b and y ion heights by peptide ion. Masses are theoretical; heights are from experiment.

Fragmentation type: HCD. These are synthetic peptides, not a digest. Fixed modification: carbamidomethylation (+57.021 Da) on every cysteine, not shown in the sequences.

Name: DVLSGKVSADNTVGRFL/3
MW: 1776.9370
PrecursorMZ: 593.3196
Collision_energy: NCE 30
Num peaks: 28
132.102 4 y1
215.103 99 b2
279.170 5 y2
296.184 5 y5^2
328.187 19 b3
346.708 2 y6^2
415.219 6 b4
435.271 2 y3
492.293 100 y4
591.361 70 y5
594.299 8 b12^2
600.335 2 b6
653.859 7 y12^2
682.370 27 y13^2
692.409 21 y6
699.404 5 b7
725.886 73 y14^2
750.394 2 b15^2
782.428 90 y15^2
806.452 16 y7
857.473 3 b9
921.479 13 y8
972.500 10 b10
992.516 10 y9
1079.548 39 y10
1086.543 5 b11
1178.616 18 y11
1187.590 2 b12

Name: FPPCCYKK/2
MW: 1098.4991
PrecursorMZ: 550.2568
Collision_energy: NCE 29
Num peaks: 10
147.113 8 y1
245.128 20 b2
275.208 2 y2
428.196 15 y6^2
476.723 95 y7^2
598.302 2 y4
758.332 5 y5
855.385 100 y6
952.438 6 y7
953.401 3 b7

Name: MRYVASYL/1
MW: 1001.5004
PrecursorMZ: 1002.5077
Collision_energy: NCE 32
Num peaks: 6
288.149 100 b2
295.165 26 y2
550.281 29 b4
621.318 39 b5
708.350 32 b6
871.413 68 b7

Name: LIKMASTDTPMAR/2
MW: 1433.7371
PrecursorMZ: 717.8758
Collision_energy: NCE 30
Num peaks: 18
175.119 7 y1
227.175 8 b2
246.156 2 y2
355.270 6 b3
474.249 13 y4
486.311 20 b4
557.348 10 b5
575.297 35 y5
604.792 100 y11^2
644.380 1 b6
661.334 9 y12^2
690.324 10 y6
791.372 15 y7
860.455 3 b8
878.404 43 y8
949.441 75 y9
1080.481 72 y10
1208.576 25 y11

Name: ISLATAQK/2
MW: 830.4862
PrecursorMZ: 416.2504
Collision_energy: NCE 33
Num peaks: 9
147.113 23 y1
201.123 49 b2
275.171 35 y2
314.207 1 b3
346.208 42 y3
447.256 55 y4
518.293 73 y5
631.377 58 y6
718.409 100 y7

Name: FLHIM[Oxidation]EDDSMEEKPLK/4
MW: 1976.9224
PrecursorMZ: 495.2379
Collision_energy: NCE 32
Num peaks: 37
147.113 61 y1
243.176 4 y4^2
256.155 3 b4^2
260.197 28 y2
261.160 8 b2
307.697 7 y5^2
329.673 15 b5^2
357.250 100 y3
372.219 6 y6^2
394.194 5 b6^2
397.857 6 y10^3
398.219 60 b3
437.739 24 y7^2
451.707 9 b7^2
481.255 29 y8^2
485.345 27 y4
509.221 9 b8^2
511.303 21 b4
538.768 23 y9^2
552.737 13 b9^2
573.264 23 y14^3
596.282 26 y10^2
610.959 31 y15^3
614.387 37 y5
658.338 23 b5
660.803 13 y11^2
734.321 7 y12^2
743.430 74 y6
787.381 7 b6
790.863 11 y13^2
874.470 20 y7
902.408 3 b7
961.502 8 y8
1017.435 8 b8
1076.529 3 y9
1104.467 10 b9
1320.599 3 y11

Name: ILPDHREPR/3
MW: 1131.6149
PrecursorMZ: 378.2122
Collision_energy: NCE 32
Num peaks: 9
175.119 13 y1
227.175 6 b2
272.172 72 y2
279.161 1 y4^2
347.691 100 y5^2
401.214 3 y3
405.204 8 y6^2
453.731 40 y7^2
510.273 6 y8^2